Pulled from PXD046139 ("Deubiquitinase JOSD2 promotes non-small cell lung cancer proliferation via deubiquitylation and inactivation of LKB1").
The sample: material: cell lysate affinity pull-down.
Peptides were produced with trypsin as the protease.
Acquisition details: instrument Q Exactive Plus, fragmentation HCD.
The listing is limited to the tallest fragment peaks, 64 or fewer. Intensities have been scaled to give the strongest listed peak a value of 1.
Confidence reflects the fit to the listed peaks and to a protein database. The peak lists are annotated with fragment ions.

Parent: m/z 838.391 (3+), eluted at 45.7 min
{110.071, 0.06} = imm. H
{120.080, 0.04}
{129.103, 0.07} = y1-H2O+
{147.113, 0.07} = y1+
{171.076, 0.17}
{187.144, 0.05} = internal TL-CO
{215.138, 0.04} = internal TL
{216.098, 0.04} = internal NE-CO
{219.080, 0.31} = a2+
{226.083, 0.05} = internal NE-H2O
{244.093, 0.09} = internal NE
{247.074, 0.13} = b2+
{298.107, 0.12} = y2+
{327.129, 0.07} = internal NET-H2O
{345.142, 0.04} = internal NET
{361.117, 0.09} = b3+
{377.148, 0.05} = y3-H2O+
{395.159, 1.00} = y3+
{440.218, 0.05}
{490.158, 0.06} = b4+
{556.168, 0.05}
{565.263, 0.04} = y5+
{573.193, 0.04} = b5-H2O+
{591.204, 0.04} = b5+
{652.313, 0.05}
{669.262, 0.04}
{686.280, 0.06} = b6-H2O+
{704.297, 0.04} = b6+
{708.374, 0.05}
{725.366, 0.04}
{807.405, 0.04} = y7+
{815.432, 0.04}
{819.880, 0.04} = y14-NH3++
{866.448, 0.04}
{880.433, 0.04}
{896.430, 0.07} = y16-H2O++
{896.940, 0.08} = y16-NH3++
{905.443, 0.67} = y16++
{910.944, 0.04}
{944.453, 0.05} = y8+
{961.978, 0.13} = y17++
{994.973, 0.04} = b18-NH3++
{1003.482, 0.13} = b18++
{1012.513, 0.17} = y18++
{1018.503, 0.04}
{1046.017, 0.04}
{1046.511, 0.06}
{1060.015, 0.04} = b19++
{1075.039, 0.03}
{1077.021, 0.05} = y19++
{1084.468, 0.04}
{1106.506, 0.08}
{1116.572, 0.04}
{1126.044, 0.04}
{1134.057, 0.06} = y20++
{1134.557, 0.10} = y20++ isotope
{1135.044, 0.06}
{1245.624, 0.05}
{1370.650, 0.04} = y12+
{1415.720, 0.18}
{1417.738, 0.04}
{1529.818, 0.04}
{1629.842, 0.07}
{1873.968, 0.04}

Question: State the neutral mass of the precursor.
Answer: Mass (neutral) 2512.151 Da, computed as (m/z − 1.00728) × 3.

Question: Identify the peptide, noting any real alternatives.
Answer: DMNETLPGERPDTIHLEGLPC[+47.9847]K (confidence 0.90)